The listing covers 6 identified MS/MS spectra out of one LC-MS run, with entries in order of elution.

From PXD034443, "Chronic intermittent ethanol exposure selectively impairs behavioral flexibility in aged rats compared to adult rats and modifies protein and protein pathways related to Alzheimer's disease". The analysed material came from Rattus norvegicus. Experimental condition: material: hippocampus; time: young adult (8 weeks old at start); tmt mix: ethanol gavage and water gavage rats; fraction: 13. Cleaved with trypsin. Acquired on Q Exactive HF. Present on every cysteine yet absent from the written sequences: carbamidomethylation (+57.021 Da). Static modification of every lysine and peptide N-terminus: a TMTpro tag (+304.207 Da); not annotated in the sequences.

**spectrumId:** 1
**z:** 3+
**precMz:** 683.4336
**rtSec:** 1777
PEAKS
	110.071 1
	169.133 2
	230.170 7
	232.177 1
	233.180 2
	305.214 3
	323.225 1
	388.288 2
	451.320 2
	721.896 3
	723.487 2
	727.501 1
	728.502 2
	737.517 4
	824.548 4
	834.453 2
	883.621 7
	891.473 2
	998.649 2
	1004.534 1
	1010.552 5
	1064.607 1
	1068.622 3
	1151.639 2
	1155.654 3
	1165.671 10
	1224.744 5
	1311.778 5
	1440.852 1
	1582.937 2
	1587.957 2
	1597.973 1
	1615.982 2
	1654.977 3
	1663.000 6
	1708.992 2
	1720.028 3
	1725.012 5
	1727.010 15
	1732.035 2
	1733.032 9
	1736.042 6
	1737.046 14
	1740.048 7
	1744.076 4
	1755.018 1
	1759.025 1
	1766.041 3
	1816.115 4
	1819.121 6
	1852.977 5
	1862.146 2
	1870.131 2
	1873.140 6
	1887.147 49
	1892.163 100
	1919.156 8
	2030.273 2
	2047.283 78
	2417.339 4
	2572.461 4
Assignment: KSPEDKK
How sure: 90%
Assignments: 451.320 -> y1; 883.621 -> y2; 998.649 -> y3; 1224.744 -> y5; 1311.778 -> y6; 737.517 -> b1; 824.548 -> b2; 1165.671 -> b5; 1597.973 -> b6; 305.214 -> intact tag

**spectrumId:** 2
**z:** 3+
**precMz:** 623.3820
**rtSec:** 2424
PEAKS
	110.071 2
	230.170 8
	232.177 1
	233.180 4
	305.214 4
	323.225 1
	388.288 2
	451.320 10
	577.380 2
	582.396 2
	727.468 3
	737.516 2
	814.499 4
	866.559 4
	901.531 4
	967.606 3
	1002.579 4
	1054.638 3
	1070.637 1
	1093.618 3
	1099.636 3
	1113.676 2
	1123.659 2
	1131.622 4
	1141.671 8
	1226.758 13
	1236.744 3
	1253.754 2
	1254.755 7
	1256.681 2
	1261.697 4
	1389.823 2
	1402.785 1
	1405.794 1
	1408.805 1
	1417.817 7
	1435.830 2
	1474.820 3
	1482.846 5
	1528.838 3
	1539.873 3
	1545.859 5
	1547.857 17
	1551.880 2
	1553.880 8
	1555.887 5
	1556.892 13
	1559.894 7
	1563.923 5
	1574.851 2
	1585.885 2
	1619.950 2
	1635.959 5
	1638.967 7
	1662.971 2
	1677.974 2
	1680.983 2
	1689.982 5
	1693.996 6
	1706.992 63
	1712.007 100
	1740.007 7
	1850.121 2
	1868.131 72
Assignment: KETSSLYK
How sure: 90%
Assignments: 451.320 -> y1; 727.468 -> y3; 814.499 -> y4; 901.531 -> y5; 1002.579 -> y6; 1131.622 -> y7; 737.516 -> b1; 866.559 -> b2; 967.606 -> b3; 1054.638 -> b4; 1141.671 -> b5; 1254.755 -> b6; 1417.817 -> b7; 1123.659 -> b5-H2O; 1236.744 -> b6-H2O; 1113.676 -> a5; 1226.758 -> a6; 1389.823 -> a7; 1868.131 -> parent; 305.214 -> intact tag

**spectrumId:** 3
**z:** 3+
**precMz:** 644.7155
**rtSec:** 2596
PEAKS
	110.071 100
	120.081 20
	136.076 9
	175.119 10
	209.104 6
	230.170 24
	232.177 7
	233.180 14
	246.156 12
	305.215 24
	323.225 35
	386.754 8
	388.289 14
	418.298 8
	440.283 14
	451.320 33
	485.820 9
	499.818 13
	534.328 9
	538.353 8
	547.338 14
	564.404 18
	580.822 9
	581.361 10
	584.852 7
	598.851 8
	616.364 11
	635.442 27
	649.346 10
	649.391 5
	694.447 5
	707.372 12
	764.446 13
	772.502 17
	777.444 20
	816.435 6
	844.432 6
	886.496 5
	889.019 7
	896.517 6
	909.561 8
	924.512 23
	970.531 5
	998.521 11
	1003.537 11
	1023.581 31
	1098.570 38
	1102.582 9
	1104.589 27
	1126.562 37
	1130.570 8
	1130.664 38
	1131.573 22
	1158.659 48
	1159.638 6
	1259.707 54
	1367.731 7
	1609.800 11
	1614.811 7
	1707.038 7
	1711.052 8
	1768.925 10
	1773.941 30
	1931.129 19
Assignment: ATATQFVHHALK
How sure: 99%
Assignments: 451.320 -> y1; 564.404 -> y2; 635.442 -> y3; 772.502 -> y4; 386.754 -> y4²⁺; 909.561 -> y5; 777.444 -> b5; 924.512 -> b6; 1023.581 -> b7; 580.822 -> b8²⁺; 649.346 -> b9²⁺; 896.517 -> a6; 110.071 -> H immonium; 120.081 -> F immonium; 305.215 -> intact tag

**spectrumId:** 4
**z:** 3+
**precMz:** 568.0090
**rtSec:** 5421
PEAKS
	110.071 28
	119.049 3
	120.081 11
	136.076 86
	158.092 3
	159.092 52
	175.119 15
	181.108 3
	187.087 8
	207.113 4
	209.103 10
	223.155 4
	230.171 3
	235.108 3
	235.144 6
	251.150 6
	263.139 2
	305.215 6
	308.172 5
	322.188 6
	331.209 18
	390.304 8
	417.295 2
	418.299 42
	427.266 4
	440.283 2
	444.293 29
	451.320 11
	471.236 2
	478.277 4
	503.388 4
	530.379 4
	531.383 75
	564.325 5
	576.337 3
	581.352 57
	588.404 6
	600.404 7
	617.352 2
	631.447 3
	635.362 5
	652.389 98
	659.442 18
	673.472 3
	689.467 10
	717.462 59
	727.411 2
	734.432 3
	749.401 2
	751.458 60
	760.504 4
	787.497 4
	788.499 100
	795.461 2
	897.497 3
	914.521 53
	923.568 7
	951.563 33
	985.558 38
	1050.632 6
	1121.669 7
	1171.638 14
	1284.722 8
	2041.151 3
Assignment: LLWAYVAHLGVR
How sure: 99%
Assignments: 175.119 -> y1; 331.209 -> y3; 444.293 -> y4; 581.352 -> y5; 652.389 -> y6; 751.458 -> y7; 914.521 -> y8; 985.558 -> y9; 1171.638 -> y10; 1284.722 -> y11; 418.299 -> b1; 531.383 -> b2; 717.462 -> b3; 788.499 -> b4; 951.563 -> b5; 1050.632 -> b6; 1121.669 -> b7; 158.092 -> y1-NH3; 427.266 -> y4-NH3; 564.325 -> y5-NH3; 635.362 -> y6-NH3; 734.432 -> y7-NH3; 897.497 -> y8-NH3; 390.304 -> a1; 503.388 -> a2; 689.467 -> a3; 760.504 -> a4; 923.568 -> a5; 181.108 -> AH-CO internal; 207.113 -> AY-CO internal; 209.103 -> AH internal; 223.155 -> HL-CO internal; 235.108 -> AY internal; 235.144 -> YV-CO internal; 251.150 -> HL internal; 263.139 -> YV internal; 308.172 -> VAH internal; 322.188 -> AHL internal; 471.236 -> YVAH internal; 110.071 -> H immonium; 136.076 -> Y immonium; 159.092 -> W immonium; 305.215 -> intact tag

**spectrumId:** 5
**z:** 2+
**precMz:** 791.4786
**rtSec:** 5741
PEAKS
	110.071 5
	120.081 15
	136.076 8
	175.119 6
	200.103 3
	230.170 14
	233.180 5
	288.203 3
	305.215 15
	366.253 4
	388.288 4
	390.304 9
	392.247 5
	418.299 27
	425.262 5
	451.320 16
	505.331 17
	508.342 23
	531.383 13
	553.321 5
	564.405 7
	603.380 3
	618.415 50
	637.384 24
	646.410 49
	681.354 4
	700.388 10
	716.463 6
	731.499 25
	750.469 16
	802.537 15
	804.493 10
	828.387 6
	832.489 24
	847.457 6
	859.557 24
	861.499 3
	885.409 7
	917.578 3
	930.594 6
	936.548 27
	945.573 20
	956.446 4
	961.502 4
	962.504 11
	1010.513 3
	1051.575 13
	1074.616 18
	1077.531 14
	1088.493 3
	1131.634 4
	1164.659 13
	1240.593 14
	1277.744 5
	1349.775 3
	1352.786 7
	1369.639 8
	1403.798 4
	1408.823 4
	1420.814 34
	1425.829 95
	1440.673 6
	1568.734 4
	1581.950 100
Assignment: LLDWIEGK
How sure: 99%
Assignments: 451.320 -> y1; 508.342 -> y2; 637.384 -> y3; 750.469 -> y4; 936.548 -> y5; 1051.575 -> y6; 1164.659 -> y7; 418.299 -> b1; 531.383 -> b2; 646.410 -> b3; 832.489 -> b4; 945.573 -> b5; 1074.616 -> b6; 1131.634 -> b7; 390.304 -> a1; 618.415 -> a3; 804.493 -> a4; 917.578 -> a5; 1581.950 -> parent; 305.215 -> intact tag
Likely also present: SLLLAGAAEYDNFFQHLR/3 at m/z 790.42, with 175.119 -> y1; 288.203 -> y2; 425.262 -> y3; 505.331 -> b2; 553.321 -> y4; 700.388 -> y5; 731.499 -> b4; 802.537 -> b5; 847.457 -> y6; 859.557 -> b6; 930.594 -> b7; 961.502 -> y7

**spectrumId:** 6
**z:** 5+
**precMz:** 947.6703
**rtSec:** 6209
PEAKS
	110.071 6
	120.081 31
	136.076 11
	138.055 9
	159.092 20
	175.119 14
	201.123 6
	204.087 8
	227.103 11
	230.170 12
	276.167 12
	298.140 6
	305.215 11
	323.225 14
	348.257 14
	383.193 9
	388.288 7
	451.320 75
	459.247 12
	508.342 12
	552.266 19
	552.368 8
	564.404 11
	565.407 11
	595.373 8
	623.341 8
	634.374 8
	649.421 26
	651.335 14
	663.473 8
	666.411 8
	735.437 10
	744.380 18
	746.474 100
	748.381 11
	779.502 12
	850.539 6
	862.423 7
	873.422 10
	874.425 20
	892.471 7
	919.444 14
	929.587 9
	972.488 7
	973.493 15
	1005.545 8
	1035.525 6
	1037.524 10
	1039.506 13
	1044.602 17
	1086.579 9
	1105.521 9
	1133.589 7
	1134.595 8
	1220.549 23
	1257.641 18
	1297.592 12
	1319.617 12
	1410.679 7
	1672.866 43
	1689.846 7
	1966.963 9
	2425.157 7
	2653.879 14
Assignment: GQEEGGGWDVEEDLELPPELDVPSGVAGGAEDGFFVPPTK
How sure: 90%
Assignments: 451.320 -> y1; 552.368 -> y2; 649.421 -> y3; 746.474 -> y4; 748.381 -> b4; 862.423 -> b6; 919.444 -> b7; 1105.521 -> b8; 1220.549 -> b9; 1319.617 -> b10; 552.266 -> PPELD internal; 651.335 -> PPELDV internal; 120.081 -> F immonium; 159.092 -> W immonium; 305.215 -> intact tag